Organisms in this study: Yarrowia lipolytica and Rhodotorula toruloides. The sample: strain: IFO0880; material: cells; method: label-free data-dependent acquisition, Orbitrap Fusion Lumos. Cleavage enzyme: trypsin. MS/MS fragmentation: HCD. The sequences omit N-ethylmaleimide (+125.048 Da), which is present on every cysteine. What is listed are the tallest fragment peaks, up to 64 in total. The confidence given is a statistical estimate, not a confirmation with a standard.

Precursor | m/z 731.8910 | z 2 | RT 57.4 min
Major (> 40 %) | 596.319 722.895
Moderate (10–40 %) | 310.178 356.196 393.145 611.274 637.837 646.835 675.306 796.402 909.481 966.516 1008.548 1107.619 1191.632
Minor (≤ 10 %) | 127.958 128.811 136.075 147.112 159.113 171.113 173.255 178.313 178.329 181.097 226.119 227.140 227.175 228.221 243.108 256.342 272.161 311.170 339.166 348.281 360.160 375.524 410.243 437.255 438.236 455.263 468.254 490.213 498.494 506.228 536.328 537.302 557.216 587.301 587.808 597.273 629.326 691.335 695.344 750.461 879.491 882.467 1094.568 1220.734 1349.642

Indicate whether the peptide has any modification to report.
No, there is none to report.

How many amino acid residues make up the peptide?
Residue count: 13.

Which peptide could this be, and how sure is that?
IGTPQSEDILVYK
Probability: 0.99

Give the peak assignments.
136.075	imm Y
147.112	y1
171.113	b2
226.119	int PQ
227.175	int IL
272.161	b3
310.178	y2
587.301	y10-H2O^2+
587.808	y10-NH3^2+
596.319	y10^2+
637.837	y11-H2O^2+
646.835	y11^2+
695.344	b7-H2O
722.895	precursor-H2O^2+
879.491	y7
966.516	y8
1094.568	y9
1191.632	y10

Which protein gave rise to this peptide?
Prolyl endopeptidase (AAT19DRAFT_14232, A0A2T0AB22, Rhodotorula toruloides), residues 300 to 312; number of other genes with the same peptide: 2.